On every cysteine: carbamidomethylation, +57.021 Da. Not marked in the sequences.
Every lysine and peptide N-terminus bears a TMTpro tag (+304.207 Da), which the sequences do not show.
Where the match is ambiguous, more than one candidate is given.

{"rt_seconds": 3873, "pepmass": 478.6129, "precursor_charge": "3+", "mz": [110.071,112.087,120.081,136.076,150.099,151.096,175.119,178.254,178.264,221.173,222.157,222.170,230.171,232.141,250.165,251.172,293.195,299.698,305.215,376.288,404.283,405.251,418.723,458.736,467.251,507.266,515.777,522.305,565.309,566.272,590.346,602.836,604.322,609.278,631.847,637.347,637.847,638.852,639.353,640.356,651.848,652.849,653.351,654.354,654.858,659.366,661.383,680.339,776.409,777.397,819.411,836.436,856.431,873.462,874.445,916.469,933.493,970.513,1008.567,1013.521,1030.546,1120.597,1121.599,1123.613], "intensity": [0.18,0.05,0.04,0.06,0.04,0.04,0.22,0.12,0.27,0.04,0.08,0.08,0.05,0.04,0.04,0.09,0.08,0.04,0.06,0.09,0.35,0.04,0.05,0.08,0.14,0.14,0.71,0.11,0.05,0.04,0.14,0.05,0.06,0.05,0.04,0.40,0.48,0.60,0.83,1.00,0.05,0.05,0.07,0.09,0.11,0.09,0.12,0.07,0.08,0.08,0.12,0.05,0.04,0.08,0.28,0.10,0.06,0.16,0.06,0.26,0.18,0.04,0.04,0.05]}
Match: VPALAYWPGR - 0.80
Observed mass: 1432.817 Da
Fragment annotation:
- y(1), 175.12
- y(2), 232.14
- y(8), 933.49
- y(8)++, 467.25
- y(9), 1030.55
- y(9)++, 515.78
- b(1), 404.28
- y(8)-NH3, 916.47
- y(8)-NH3++, 458.74
- y(9)-NH3, 1013.52
- y(9)-NH3++, 507.27
- a(1), 376.29
- Imm-R-NH3, 112.09
- Imm-Y, 136.08
- whole tag, 305.22
Probable second peptide in the scan: GIDAIHSIFR, 3+, precursor 478.28. Ions: y(4) 522.31, b(3) 590.35, y(5) 659.37, b(4) 661.38

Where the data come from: Derived from Mus musculus. The sample: material: heart. Enzymatic digestion was performed using trypsin. The instrument was Orbitrap Fusion Lumos, and the fragmentation method was HCD.